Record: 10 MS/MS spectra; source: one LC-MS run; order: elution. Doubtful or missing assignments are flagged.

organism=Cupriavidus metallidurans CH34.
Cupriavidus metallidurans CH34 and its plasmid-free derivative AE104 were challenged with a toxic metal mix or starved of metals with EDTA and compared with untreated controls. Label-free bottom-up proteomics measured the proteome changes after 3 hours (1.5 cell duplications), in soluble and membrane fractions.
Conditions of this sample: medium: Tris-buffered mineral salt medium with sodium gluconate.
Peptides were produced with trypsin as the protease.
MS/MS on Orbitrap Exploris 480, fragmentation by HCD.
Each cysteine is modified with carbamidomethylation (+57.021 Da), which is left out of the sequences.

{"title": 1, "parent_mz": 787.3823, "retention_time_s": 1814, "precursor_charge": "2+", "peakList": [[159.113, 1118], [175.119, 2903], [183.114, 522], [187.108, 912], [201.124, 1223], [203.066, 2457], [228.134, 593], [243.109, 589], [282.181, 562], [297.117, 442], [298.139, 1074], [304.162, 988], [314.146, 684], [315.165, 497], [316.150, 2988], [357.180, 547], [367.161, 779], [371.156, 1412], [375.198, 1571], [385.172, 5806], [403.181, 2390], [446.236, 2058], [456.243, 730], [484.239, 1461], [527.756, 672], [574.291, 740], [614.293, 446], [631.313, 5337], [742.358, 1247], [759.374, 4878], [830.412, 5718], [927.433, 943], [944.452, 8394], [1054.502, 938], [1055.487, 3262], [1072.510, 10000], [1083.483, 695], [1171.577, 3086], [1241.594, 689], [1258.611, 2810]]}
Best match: SDLSVQNAQGQAAER
Posterior probability: 0.99
Alternative assignments: none
Elemental formula: C62H104N22O26
Theoretical neutral mass: 1572.7492 Da
Mass error: +0.5 ppm
Backbone bonds with an ion: 13 of 14
Protein's organism: Cupriavidus metallidurans
Neutral mass: 1572.750 Da
Annotated peaks:
- 1072.510: y10
- 944.452: y9
- 385.172: b4-18
- 830.412: y8
- 631.313: y6
- 759.374: y7
- 1055.487: y10-17
- 1171.577: y11
- 316.150: b3
- 175.119: y1
- 1258.611: y12
- 203.066: b2
- 403.181: b4
- 446.236: y4
- 375.198: y3
- 484.239: b5-18
- 201.124: int(LS)
- 159.113: int(SV-28)
- 298.139: b3-18
- 304.162: y2
- 927.433: y9-17
- 1054.502: y10-18
- 187.108: int(SV)
- 574.291: y5
- 1241.594: y12-17
- 314.146: int(QNA)
- 527.756: y10-18(2+)
- 228.134: int(VQ)
- 243.109: int(QN)
- 183.114: int(LS-18)
- 315.165: int(SVQ)
- 614.293: y6-17

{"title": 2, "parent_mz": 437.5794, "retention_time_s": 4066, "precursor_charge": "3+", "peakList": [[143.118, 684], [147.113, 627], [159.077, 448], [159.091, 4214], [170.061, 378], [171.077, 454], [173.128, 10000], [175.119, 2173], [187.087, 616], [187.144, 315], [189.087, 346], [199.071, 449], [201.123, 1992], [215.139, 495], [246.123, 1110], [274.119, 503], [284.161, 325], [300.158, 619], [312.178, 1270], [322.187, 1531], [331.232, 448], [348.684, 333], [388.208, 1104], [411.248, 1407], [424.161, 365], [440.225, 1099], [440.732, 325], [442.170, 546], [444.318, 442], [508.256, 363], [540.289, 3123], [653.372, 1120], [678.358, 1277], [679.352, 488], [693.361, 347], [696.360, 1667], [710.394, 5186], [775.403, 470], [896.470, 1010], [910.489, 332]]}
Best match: ISSLTLPHGMVR
Posterior probability: 0.90
Alternative assignments: none
Elemental formula: C57H99N17O16S
Theoretical neutral mass: 1309.7176 Da
Mass error: -1.0 ppm
Backbone bonds with an ion: 5 of 11
Protein's organism: Cupriavidus metallidurans
Neutral mass: 1309.716 Da
Annotated peaks:
- 173.128: a2
- 175.119: y1
- 201.123: b2
- 696.360: y6
- 300.158: y5(2+)
- 348.684: y6(2+)
- 910.489: y8
Probable second peptide in the scan: SLESWGIEVHR/3 at m/z 438.23, with y2 312.178, y3 411.248, y4 540.289, y5 653.372, y6 710.394, y7 896.470

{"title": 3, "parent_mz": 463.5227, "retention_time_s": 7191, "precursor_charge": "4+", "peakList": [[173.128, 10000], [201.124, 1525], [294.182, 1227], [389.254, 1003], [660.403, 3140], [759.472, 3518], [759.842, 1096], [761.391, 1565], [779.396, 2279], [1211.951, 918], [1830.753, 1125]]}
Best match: TVLAHLENTIVSALNKK
Posterior probability: 0.90
Alternative assignments: none
Elemental formula: C82H143N23O25
Theoretical neutral mass: 1850.0625 Da
Mass error: -0.5 ppm
Backbone bonds with an ion: 4 of 16
Protein's organism: Cupriavidus metallidurans
Neutral mass: 1850.062 Da
Annotated peaks:
- 173.128: a2
- 759.472: y7
- 660.403: y6
- 201.124: b2
- 389.254: y3

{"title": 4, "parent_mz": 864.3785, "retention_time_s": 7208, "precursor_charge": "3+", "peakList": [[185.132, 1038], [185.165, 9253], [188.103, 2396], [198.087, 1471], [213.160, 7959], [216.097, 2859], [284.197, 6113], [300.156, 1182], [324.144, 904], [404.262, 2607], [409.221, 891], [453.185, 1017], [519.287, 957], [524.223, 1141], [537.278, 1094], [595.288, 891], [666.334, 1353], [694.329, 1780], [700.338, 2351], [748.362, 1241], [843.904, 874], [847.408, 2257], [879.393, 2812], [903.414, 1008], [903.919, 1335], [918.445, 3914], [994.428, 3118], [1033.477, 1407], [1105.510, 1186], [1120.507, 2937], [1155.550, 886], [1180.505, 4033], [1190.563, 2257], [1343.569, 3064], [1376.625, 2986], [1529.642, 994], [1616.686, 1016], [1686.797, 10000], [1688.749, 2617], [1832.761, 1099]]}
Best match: NTEGLLMTDSWYWDMNDDTRK
Posterior probability: 0.99
Alternative assignments: none
Elemental formula: C111H163N29O39S2
Theoretical neutral mass: 2590.1104 Da
Mass error: +1.2 ppm
Backbone bonds with an ion: 11 of 20
Protein's organism: Cupriavidus metallidurans
Neutral mass: 2590.114 Da
Annotated peaks:
- 1180.505: y9
- 994.428: y8
- 1343.569: y10
- 216.097: b2
- 879.393: y7
- 404.262: y3
- 188.103: a2
- 198.087: b2-18
- 748.362: y6
- 300.156: int(EGL)
- 1832.761: y14
- 1616.686: y12
- 1529.642: y11
- 519.287: y4
Probable second peptide in the scan: VLAVAEWHPNVGGAASDAFYQSFR/3 at m/z 864.76, with b2 213.160, b3 284.197, y3 409.221, y4 537.278, y5 700.338, y6 847.408, y7 918.445, y8 1033.477, y9 1120.507, y13 1376.625, y16 1686.797

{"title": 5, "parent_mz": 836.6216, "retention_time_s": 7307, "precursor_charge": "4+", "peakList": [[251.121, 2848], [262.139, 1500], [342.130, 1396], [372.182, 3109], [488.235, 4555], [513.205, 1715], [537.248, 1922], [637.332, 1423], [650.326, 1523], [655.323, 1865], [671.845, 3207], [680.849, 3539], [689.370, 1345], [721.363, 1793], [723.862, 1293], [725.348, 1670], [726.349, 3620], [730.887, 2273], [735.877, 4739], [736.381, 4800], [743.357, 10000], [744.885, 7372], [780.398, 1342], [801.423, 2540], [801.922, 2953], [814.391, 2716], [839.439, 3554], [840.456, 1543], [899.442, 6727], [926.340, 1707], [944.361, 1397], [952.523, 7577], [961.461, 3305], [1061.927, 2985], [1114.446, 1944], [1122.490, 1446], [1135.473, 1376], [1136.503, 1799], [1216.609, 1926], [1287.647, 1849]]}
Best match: HGGNM(ox)GTEGSVAFMFTHCGQFLFAPGTPEDK
Posterior probability: 0.90
Alternative assignments: none
Elemental formula: C146H211N39O46S3
Theoretical neutral mass: 3342.4533 Da
Mass error: +1.2 ppm
Backbone bonds with an ion: 9 of 30
Protein's organism: Cupriavidus metallidurans
Neutral mass: 3342.457 Da
Annotated peaks:
- 743.357: y7
- 488.235: y4
- 961.461: y9
- 372.182: y7(2+)
- 1061.927: b20(2+)
- 814.391: y8
- 1114.446: b12
- 513.205: b11-18(2+)
- 926.340: b10-18
- 725.348: y7-18
- 262.139: y2
- 944.361: b10
- 342.130: int(PED)
- 1135.473: b21(2+)

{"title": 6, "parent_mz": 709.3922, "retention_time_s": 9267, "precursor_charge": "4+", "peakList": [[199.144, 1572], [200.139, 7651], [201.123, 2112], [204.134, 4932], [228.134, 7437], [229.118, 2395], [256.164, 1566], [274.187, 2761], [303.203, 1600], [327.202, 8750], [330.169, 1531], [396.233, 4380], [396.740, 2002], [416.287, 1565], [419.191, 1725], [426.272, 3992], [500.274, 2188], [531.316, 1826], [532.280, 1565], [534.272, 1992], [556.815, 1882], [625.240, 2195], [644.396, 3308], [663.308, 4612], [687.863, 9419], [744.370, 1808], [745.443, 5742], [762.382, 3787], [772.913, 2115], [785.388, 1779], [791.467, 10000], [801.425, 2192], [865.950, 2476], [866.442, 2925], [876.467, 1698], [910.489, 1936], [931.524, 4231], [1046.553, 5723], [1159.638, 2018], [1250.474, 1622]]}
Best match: AALLHIQHDLFDLGGELSIPGYTLLK
Posterior probability: 0.90
Alternative assignments: none
Elemental formula: C132H208N32O37
Theoretical neutral mass: 2833.5378 Da
Mass error: +0.7 ppm
Backbone bonds with an ion: 8 of 25
Protein's organism: Cupriavidus metallidurans
Neutral mass: 2833.540 Da
Annotated peaks:
- 791.467: y7
- 687.863: b12(2+)
- 396.233: y7(2+)
- 865.950: b16(2+)
- 801.425: b15(2+)
- 500.274: b9(2+)
- 772.913: b14(2+)
- 556.815: b10(2+)
- 419.191: int(PGYT)
- 256.164: b3
- 532.280: int(PGYTL)
- 330.169: int(ELS)
Probable second peptide in the scan: NLVVVGGGDSALDWTLDLVGK/3 at m/z 710.05, with y2 204.134, b2 228.134, y3 303.203, b3 327.202, y4 416.287, b4 426.272, y5 531.316, y6 644.396, y7 745.443, y8 931.524, y9 1046.553, y10 1159.638

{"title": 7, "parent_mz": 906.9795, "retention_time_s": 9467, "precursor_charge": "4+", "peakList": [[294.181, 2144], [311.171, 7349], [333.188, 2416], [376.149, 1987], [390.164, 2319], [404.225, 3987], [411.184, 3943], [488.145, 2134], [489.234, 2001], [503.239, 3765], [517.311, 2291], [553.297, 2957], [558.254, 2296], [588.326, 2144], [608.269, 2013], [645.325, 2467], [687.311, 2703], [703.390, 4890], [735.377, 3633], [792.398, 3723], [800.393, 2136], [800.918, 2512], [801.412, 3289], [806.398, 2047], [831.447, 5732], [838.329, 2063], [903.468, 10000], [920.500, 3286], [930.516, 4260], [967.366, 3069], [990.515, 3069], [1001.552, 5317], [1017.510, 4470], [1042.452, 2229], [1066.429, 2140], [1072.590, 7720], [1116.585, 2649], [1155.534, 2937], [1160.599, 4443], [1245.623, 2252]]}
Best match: LPYDPIKDFAPITEVASVPNVLEVNPAFAQQNK
Posterior probability: 0.90
Alternative assignments: none
Elemental formula: C167H258N40O50
Theoretical neutral mass: 3623.8875 Da
Mass error: +0.4 ppm
Backbone bonds with an ion: 8 of 32
Protein's organism: Cupriavidus metallidurans
Neutral mass: 3623.889 Da
Annotated peaks:
- 903.468: y8
- 311.171: int(VPN)
- 1017.510: y9
- 1160.599: b10
- 792.398: b14-17(2+)
- 735.377: y6
- 801.412: b14(2+)+i
- 553.297: int(PNVLE)
- 1116.585: y10
- 800.918: b14(2+)
- 1245.623: y11
- 489.234: b4
- 376.149: int(PYD)
Probable second peptide in the scan: LAPEYAFPTPCDDAVAAVQWLAASR/3 at m/z 907.11, with y3 333.188, y4 404.225, y5 517.311, b6 645.325, y6 703.390, y7 831.447, y8 930.516, y9 1001.552, y10 1072.590

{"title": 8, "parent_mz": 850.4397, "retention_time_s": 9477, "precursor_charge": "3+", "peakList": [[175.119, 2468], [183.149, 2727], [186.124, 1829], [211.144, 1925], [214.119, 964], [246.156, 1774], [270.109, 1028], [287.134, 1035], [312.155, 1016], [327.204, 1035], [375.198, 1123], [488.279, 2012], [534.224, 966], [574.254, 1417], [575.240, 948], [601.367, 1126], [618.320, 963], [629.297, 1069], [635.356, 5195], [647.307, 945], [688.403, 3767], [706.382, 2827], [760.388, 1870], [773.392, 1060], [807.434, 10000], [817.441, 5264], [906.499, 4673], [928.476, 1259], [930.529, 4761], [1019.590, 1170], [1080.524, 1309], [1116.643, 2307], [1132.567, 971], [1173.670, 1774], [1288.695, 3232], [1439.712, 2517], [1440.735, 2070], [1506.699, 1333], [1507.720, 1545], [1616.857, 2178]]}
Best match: LGADDYVAKPVDFDILESIIEAR
Posterior probability: 0.90
Alternative assignments: none
Elemental formula: C115H181N27O38
Theoretical neutral mass: 2548.3061 Da
Mass error: -3.5 ppm
Backbone bonds with an ion: 10 of 22
Protein's organism: Cupriavidus metallidurans
Neutral mass: 2548.297 Da
Annotated peaks:
- 817.441: y7
- 930.529: y8
- 688.403: y6
- 175.119: y1
- 1616.857: y14
- 488.279: y4
- 246.156: y2
- 574.254: int(PVDFD)
- 1506.699: b14
- 601.367: y5
- 375.198: y3
- 312.155: int(PVD)

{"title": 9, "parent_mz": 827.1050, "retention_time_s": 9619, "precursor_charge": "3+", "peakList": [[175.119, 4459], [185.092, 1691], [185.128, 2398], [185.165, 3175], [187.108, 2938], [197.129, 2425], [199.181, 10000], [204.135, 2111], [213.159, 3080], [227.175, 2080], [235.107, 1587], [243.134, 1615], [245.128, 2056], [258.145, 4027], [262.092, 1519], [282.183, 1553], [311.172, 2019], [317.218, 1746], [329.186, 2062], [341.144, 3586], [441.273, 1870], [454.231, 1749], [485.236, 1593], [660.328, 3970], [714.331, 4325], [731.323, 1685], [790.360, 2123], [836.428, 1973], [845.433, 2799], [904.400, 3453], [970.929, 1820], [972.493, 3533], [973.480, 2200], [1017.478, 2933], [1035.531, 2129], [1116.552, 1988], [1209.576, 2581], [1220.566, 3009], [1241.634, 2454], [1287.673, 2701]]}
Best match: SVAAPAIAQGLVEGVVLDEPWAMR
Posterior probability: 0.90
Alternative assignments: none
Elemental formula: C111H179N29O33S
Theoretical neutral mass: 2478.2941 Da
Mass error: -0.4 ppm
Backbone bonds with an ion: 8 of 23
Protein's organism: Cupriavidus metallidurans
Neutral mass: 2478.293 Da
Annotated peaks:
- 175.119: y1
- 258.145: b3
- 660.328: y5
- 904.400: y7
- 187.108: b2
- 1017.478: y8
- 329.186: b4
- 311.172: b4-18
- 1116.552: y9
- 282.183: int(PAI)

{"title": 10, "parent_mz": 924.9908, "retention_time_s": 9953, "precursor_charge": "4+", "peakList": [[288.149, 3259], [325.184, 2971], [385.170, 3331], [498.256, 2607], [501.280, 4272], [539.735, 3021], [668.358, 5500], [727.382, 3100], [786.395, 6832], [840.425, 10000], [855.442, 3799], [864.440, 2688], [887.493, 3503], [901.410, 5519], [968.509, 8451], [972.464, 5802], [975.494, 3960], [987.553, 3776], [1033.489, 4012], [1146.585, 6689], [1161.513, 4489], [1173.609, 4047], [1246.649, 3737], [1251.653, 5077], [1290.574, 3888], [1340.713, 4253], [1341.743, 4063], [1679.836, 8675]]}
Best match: KAWPDVASLPSVPDTALVAVPAEHVLAVLEQCGEK
Posterior probability: 0.60
Alternative assignments: none
Neutral mass: 3695.934 Da
Annotated peaks:
- 840.425: y15(2+)
- 1679.836: y15
- 968.509: b9
- 1146.585: y10
- 1251.653: b12
- 1033.489: y9
- 855.442: b8
- 385.170: int(PDTA)
- 498.256: int(PDTAL)